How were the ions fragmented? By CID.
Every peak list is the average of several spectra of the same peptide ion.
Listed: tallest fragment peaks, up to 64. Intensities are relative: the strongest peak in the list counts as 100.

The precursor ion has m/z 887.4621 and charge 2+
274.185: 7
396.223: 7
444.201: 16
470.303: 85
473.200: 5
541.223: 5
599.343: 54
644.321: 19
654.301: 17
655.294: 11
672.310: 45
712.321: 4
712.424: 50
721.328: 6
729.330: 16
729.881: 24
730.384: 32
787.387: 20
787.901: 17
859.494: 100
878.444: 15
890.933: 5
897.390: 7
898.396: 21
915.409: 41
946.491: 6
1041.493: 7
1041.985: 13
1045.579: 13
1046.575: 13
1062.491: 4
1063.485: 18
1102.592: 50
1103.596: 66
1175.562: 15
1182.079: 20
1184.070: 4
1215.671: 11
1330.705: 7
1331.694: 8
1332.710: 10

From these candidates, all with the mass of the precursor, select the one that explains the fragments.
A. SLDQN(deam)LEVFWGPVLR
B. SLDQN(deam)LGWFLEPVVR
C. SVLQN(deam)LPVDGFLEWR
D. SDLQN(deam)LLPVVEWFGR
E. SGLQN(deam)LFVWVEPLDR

Answer: B
Matched b and y ions: 7 for A, 17 for B, 0 for C, 6 for D and 0 for E.

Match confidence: 0.98
What each peak is: 274.19 (y2), 444.20 (b4), 470.30 (y4), 541.22 (b5-H2O), 599.34 (y5), 644.32 (a6), 654.30 (b6-H2O), 655.29 (b6-NH3), 672.31 (b6), 712.42 (y6), 729.33 (b7), 729.88 (y12++), 730.38 (y12++ isotope), 787.39 (y13++), 787.90 (y13++ isotope), 859.49 (y7), 878.44 (p-H2O++), 897.39 (b8-H2O), 915.41 (b8), 1045.58 (y8), 1046.58 (y8 isotope), 1062.49 (b9), 1102.59 (y9), 1103.60 (y9 isotope), 1175.56 (b10), 1215.67 (y10), 1330.71 (y11), 1331.69 (y11 isotope), 1332.71 (y11 2nd isotope)